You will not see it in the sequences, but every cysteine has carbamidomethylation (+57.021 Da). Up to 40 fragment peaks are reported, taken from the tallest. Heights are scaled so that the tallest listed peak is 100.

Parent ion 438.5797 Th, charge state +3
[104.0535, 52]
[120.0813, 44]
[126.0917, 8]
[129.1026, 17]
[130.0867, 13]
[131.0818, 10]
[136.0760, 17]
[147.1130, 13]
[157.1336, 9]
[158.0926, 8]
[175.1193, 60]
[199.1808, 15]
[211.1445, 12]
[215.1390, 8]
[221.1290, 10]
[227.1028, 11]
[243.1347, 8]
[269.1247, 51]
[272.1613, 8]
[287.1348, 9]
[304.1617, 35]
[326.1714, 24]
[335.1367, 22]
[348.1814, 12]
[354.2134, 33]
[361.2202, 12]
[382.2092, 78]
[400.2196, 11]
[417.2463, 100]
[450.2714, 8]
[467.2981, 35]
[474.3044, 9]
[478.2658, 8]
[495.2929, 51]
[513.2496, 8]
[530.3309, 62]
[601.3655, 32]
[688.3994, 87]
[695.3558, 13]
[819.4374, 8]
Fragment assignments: 175.1193 (y1 +R) | 304.1617 (y2 +E) | 417.2463 (y3 +L) | 530.3309 (y4 +L) | 601.3655 (y5 +A) | 688.3994 (y6 +S) | 819.4374 (y7 +M) | 211.1445 (b2 +IP) | 382.2092 (b4 +GN) | 495.2929 (b5 +I) | 158.0926 (y1-NH3) | 287.1348 (y2-NH3) | 400.2196 (y3-NH3) | 478.2658 (b5-NH3) | 695.3558 (b7-H2O) | 354.2134 (a4) | 467.2981 (a5) | 215.1390 (internal LE-CO) | 243.1347 (internal LE) | 269.1247 (internal PGN) | 272.1613 (internal SAL) | 513.2496 (internal PGNIM) | 104.0535 (imm(M))
Proposed sequence: IPGNIMSALLER [0.99]
Molecular formula: C57H100N16O17S
Monoisotopic mass: 1312.7173 Da
Backbone bonds with an ion: 9 of 11
Protein's organism: Homo sapiens
Stretches of unproven order: I1-P2, G3-N4

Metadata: Organism of origin: Homo sapiens. Proteolysis was carried out with trypsin. Method used for fragmentation: HCD.